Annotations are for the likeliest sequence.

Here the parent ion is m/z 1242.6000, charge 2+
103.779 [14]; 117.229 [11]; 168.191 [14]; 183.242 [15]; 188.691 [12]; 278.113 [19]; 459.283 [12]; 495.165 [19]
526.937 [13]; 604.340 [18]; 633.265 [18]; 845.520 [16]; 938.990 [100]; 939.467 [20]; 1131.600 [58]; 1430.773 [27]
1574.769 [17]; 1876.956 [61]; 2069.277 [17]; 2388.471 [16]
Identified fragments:
604.340  y5
845.520  y7 +KI
1131.600  y10 +GND
1430.773  y12 +WL
1876.956  y16
278.113  b2 +NY
495.165  b4 +C(+57.02)G
633.265  internal PGEYW
Call: NYC(+57.02)GLPGEYWLGNDKISQLTR 90%
Calculated mass: 2483.1903 Da; Precursor error: -2.0 ppm; Share of listed intensity explained: 48%; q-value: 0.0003; Order not shown by the fragments: N1-Y2, C3-G4, P6-Y9, W10-L11, G12-D14, K15-I16, S17-R21

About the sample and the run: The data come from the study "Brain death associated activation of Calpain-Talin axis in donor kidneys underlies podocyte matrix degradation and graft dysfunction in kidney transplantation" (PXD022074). The sample derives from Homo sapiens. Sample conditions: run type: fraction series; material: kidney cortex biopsy, pooled; fraction: gel slice 12. Digested with trypsin. Run on Q Exactive HF.